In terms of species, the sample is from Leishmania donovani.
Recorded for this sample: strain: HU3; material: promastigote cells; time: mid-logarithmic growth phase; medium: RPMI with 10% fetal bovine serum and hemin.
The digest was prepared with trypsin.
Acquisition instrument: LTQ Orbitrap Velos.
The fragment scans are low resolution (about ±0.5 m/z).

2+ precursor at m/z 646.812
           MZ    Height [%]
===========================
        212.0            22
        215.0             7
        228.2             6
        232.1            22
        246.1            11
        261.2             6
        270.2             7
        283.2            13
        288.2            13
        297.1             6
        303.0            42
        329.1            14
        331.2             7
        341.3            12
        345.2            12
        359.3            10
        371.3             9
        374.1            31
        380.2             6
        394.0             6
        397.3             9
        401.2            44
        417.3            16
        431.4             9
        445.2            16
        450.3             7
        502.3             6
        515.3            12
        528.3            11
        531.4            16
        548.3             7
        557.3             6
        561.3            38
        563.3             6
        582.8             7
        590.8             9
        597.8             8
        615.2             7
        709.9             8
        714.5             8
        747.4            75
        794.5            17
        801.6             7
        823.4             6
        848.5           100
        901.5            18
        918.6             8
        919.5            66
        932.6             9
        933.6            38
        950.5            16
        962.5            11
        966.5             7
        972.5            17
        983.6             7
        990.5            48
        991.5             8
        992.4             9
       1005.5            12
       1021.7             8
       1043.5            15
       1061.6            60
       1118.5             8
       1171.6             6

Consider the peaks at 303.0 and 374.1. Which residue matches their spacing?
Observed 71.1, residue mass 71.0, matched to alanine (A).

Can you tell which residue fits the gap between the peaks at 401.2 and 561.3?
The residue matching the gap of 160.1 is cysteine (C) with carbamidomethylation, residue mass 160.0.

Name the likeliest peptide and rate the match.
{"AC[Carbamidomethyl]AAATDAC[Carbamidomethyl]ILR": "confident, 99%"}

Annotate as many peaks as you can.
y2 at 288.2; y3 at 401.2; y4 at 561.3; y6 at 747.4; y7 at 848.5; y8 at 919.5; y9 at 990.5; y10 at 1061.6; y10++ at 531.4; b2 at 232.1; b3 at 303.0; b4 at 374.1; b5 at 445.2; b10 at 1005.5; b11 at 1118.5; y2-H2O at 270.2; y5-NH3 at 615.2; y8-H2O at 901.5; y9-H2O at 972.5; y10-H2O at 1043.5; b2-NH3 at 215.0; b6-H2O at 528.3; a5 at 417.3; y9 13C at 991.5